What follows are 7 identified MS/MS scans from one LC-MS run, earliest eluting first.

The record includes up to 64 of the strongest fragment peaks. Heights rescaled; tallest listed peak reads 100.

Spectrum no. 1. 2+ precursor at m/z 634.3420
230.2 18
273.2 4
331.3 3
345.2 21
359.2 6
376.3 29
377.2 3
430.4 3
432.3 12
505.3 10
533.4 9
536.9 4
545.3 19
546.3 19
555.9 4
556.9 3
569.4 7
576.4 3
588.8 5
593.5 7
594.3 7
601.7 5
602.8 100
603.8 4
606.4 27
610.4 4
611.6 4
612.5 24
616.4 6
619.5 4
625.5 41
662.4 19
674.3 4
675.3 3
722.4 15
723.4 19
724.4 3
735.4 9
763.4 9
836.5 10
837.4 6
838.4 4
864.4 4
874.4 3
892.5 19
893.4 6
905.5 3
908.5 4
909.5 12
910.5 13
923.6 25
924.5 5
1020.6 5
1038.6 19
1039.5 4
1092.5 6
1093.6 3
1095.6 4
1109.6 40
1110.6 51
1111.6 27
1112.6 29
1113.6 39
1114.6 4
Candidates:
- (tmt)-DSTETEK(tmt)	secure, 99%
Theoretical neutral mass: 1266.6709 Da
Error: -1.2 ppm
Share of listed intensity explained: 32%
Organism: Mus musculus
Observed mass: 1266.669 Da
Labelled peaks: p-H2O²⁺ = 625.5, y1 = 376.3, y3 = 606.4, y6 = 923.6, b1 = 345.2, b4 = 662.4, b6 = 892.5, b2 = 432.3, y2 or a3 = 505.3, y5 = 836.5, y4 = 735.4, b3 = 533.4, b5 = 763.4, y5 isotope = 837.4, b6 isotope = 893.4, y6 isotope = 924.5, a6 = 864.4, b6-H2O = 874.4, y1 isotope = 377.2, y6-H2O = 905.5

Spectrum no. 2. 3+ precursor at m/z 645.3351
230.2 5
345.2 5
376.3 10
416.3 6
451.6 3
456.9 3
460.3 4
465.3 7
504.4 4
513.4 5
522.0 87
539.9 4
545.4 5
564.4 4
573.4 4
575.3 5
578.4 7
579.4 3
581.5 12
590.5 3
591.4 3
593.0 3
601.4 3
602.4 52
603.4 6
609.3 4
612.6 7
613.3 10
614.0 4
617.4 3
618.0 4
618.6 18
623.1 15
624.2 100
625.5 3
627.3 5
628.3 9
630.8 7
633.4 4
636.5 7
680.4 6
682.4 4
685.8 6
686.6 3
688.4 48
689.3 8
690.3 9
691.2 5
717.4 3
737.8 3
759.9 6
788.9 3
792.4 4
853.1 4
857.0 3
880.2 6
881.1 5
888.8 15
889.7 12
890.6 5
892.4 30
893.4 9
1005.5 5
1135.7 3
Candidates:
- (tmt)-DDDDSDIPTAQRK(tmt)	secure, 99%
Theoretical neutral mass: 1932.9794 Da
Error: +2.1 ppm
Share of listed intensity explained: 38%
Organism: Mus musculus
Observed mass: 1932.983 Da
Labelled peaks: y7²⁺ = 522.0, b9²⁺ = 602.4, b6 = 892.4, y9²⁺ = 623.1, y1 = 376.3, b6 isotope = 893.4, b4 = 690.3, y6²⁺ = 465.3, y10²⁺ = 680.4, b1 = 345.2, b7 = 1005.5, b4 isotope = 691.2, b3 = 575.3, b2 = 460.3

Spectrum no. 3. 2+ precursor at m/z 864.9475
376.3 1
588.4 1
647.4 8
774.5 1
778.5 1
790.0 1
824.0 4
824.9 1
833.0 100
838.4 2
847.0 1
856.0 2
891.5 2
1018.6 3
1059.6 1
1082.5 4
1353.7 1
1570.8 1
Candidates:
- (tmt)-SSQDMLSVM(ox)EK(tmt)	probable, 90%
Theoretical neutral mass: 1727.8840 Da
Error: -2.0 ppm
Share of listed intensity explained: 16%
Organism: Mus musculus
Observed mass: 1727.880 Da
Labelled peaks: b4 = 647.4, y7 = 1082.5, y5 = 838.4, b6 = 891.5, p-H2O²⁺ = 856.0, b5 = 778.5, b10 = 1353.7, b8-H2O = 1059.6

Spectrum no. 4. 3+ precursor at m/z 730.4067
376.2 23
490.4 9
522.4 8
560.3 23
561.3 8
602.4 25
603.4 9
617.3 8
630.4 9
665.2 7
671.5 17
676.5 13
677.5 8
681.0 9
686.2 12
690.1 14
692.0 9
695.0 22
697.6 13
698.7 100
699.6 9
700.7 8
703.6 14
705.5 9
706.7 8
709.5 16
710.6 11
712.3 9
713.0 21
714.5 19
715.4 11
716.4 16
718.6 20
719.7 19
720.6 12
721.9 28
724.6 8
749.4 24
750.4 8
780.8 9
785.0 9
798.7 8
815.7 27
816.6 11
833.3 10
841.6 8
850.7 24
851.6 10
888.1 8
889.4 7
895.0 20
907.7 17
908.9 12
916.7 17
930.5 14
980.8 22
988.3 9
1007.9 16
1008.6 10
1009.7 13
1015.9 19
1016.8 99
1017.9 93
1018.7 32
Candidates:
- (tmt)-GSGEGQGQILQRFPEK(tmt)	probable, 90%
Theoretical neutral mass: 2188.2006 Da
Error: -1.1 ppm
Share of listed intensity explained: 18%
Organism: Mus musculus
Observed mass: 2188.198 Da
Labelled peaks: y12²⁺ = 815.7, y3 = 602.4, y4 = 749.4, b4 = 560.3, y1 = 376.2, b15²⁺ = 907.7, b8 = 930.5, y3 isotope = 603.4, y8²⁺ = 630.4, b5 = 617.3, y4 isotope = 750.4, b9²⁺ = 522.4, b4 isotope = 561.3, p-H2O³⁺ = 724.6

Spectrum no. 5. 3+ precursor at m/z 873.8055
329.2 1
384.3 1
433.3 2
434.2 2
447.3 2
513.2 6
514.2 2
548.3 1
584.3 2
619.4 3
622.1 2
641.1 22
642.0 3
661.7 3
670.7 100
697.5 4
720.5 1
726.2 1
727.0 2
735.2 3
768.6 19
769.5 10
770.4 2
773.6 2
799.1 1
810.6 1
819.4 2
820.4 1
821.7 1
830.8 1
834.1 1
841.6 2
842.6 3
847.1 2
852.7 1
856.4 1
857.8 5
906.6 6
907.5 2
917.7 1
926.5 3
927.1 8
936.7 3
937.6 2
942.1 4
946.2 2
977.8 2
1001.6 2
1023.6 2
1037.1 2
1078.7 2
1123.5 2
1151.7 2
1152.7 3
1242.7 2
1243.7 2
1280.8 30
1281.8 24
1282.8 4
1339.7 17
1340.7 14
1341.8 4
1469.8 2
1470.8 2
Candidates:
- (tmt)-VPSALAPASQEPPPAASAEADGK(tmt)	secure, 99%
Theoretical neutral mass: 2618.3957 Da
Error: -0.4 ppm
Share of listed intensity explained: 75%
Organism: Mus musculus
Observed mass: 2618.395 Da
Labelled peaks: y12²⁺ = 670.7, b11 = 1280.8, b11 isotope = 1281.8, b11²⁺ = 641.1, b6 = 768.6, y12 = 1339.7, y12 isotope = 1340.7, b6 isotope = 769.5, y7 = 906.6, b16²⁺ = 857.8, b5 = 697.5, y13²⁺ = 735.2, y17²⁺ = 926.5, y4 = 619.4, y15²⁺ = 842.6, b10 = 1151.7, y7 isotope = 907.5, y2 = 433.3, y11 = 1242.7, y11²⁺ = 622.1, y11 isotope = 1243.7

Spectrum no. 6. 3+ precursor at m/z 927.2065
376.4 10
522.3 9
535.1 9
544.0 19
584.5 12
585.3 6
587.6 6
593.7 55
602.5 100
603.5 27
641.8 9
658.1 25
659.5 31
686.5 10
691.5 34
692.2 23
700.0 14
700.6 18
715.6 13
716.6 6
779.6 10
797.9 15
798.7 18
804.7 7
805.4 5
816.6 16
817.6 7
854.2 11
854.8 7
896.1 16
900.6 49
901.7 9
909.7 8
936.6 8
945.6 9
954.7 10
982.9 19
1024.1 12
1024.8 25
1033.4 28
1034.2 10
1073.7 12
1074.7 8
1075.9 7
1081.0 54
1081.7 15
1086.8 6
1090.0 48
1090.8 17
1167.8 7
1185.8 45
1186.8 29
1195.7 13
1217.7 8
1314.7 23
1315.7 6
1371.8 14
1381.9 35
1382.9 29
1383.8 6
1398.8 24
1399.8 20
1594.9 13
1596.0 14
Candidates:
- (tmt)-K(tmt)PEATTVPVPEVQETIPEK(tmt)	secure, 99%
Theoretical neutral mass: 2778.5987 Da
Error: -0.4 ppm
Share of listed intensity explained: 64%
Organism: Mus musculus
Observed mass: 2778.598 Da
Labelled peaks: y3 = 602.5, b7²⁺ = 593.7, b16-H2O²⁺ = 1081.0, b16²⁺ = 1090.0, b7 = 1185.8, b9 = 1381.9, b9²⁺ = 691.5, b7 isotope = 1186.8, b9 isotope = 1382.9, b15²⁺ = 1033.4, y3 isotope = 603.5, y10 = 1398.8, y10 isotope = 1399.8, b14²⁺ = 982.9, b6²⁺ = 544.0, y5 = 816.6, y12²⁺ = 797.9, y12 isotope = 1596.0, y10²⁺ = 700.0, y4 = 715.6, y12 = 1594.9, y7 = 1073.7, b15-H2O²⁺ = 1024.1, y3-H2O or b7-H2O²⁺ = 584.5, b12²⁺ = 854.2, y1 = 376.4, y6 = 945.6, y7 isotope = 1074.7, b11²⁺ = 804.7, y5 isotope = 817.6, b7-H2O = 1167.8, b6 = 1086.8, y4 isotope = 716.6, b1 = 587.6

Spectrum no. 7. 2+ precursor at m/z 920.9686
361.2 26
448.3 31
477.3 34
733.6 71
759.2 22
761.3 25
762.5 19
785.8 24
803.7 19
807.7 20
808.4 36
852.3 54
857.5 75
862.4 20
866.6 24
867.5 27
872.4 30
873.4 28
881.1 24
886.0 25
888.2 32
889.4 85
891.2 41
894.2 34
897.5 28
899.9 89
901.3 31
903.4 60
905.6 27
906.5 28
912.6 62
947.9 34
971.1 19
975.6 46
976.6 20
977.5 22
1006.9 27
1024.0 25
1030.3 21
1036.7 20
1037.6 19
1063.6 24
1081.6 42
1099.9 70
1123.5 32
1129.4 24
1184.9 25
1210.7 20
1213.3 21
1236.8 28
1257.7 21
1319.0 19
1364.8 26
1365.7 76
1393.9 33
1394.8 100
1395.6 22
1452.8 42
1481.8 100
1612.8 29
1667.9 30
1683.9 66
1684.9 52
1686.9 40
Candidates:
- (tmt)-MSPSETLFLESTNR	probable, 90%
Theoretical neutral mass: 1839.9240 Da
Error: -0.7 ppm
Share of listed intensity explained: 13%
Organism: Mus musculus
Observed mass: 1839.923 Da
Labelled peaks: b7 = 975.6, y4 = 477.3, y12 = 1393.9, b2 = 448.3, b10 = 1364.8, b1 = 361.2, b5 = 761.3, y7 = 866.6, y9-NH3 = 1063.6, b7 isotope = 976.6, b6 = 862.4

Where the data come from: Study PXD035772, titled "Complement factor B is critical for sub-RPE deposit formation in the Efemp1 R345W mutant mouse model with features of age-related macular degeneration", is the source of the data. Source species: Mus musculus. The digest was prepared with trypsin. Mass spectrometer: Orbitrap Fusion Lumos. Fragmentation method: CID. Fragment masses are of low resolution, good to about 0.5 m/z.